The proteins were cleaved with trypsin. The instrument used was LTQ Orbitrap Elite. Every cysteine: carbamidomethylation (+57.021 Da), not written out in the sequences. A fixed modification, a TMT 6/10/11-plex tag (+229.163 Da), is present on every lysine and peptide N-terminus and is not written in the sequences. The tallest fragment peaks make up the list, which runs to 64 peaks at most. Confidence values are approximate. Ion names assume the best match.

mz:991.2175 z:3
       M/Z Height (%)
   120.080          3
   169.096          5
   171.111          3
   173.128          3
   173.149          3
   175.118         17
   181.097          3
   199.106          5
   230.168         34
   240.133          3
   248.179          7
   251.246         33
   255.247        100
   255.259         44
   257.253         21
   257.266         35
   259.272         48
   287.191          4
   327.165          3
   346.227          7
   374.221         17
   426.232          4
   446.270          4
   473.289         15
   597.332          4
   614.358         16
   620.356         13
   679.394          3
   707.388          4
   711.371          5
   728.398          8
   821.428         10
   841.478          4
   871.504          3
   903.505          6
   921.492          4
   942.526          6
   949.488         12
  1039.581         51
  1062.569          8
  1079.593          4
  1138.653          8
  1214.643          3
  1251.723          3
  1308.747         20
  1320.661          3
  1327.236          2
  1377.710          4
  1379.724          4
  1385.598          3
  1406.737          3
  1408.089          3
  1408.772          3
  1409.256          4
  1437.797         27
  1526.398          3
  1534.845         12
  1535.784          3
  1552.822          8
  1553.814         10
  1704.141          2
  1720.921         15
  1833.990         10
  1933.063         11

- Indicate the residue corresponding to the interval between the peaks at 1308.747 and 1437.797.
  Spacing 129.050 -> glutamate (E), residue mass 129.043.

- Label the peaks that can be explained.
  120.080 [imm(F)] | 169.096 [internal-PA] | 171.111 [internal-GI] | 175.118 [y1+] | 181.097 [internal-PT-H2O] | 199.106 [internal-PT] | 230.168 [tag ion] | 240.133 [internal-PAA] | 287.191 [b1+] | 327.165 [internal-PAAS] | 346.227 [a2+] | 374.221 [b2+] | 426.232 [internal-PTLN] | 446.270 [y4+] | 473.289 [b3+] | 597.332 [y6-NH3+] | 614.358 [y6+] | 620.356 [b4+] | 679.394 [a5+] | 707.388 [b5+] | 711.371 [y7-NH3+] | 728.398 [y7+] | 821.428 [b6+] | 841.478 [y8+] | 921.492 [a7+] | 942.526 [y9+] | 949.488 [b7+] | 1039.581 [y10+] | 1062.569 [b8+] | 1138.653 [y11+] | 1251.723 [y12+] | 1308.747 [y13+] | 1437.797 [y14+] | 1534.845 [b10+] | 1535.784 [y15-NH3+] | 1552.822 [y15+] | 1553.814 [y15+ isotope] | 1720.921 [b12+] | 1833.990 [b13+] | 1933.063 [b14+]

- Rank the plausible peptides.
  GSVFSNQIKDEGIVPTLNPAASIR (almost certain)